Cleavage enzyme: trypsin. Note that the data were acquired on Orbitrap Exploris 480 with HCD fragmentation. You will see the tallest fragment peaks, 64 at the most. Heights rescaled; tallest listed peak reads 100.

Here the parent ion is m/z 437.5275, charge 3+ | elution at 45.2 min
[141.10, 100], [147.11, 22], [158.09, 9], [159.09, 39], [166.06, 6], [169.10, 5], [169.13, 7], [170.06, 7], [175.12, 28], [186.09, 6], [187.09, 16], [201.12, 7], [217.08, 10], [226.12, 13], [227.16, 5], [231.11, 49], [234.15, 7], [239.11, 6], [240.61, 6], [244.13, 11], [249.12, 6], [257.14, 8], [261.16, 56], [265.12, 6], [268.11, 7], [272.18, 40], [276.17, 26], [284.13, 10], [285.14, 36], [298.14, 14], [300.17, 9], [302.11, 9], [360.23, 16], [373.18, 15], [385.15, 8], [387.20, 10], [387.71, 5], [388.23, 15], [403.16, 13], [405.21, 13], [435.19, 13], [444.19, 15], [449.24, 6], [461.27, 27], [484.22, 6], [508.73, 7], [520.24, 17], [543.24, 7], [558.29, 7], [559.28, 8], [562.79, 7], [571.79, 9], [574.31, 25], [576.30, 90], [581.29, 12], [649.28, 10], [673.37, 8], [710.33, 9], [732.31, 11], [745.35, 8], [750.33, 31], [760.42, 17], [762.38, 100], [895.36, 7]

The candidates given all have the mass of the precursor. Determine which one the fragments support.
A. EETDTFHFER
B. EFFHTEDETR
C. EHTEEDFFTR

(B)
Count the b and y ions that match: 2 for A, 7 for B and 2 for C.

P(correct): 0.99
Peak identities: 158.09 -> y(1)-NH3, 175.12 -> y(1), 249.12 -> a(2), 276.17 -> y(2), 387.20 -> y(3)-H2O, 405.21 -> y(3), 435.19 -> y(7)-H2O++, 444.19 -> y(7)++, 508.73 -> y(8)-H2O++, 520.24 -> y(4), 543.24 -> b(4)-H2O, 649.28 -> y(5), 750.33 -> y(6)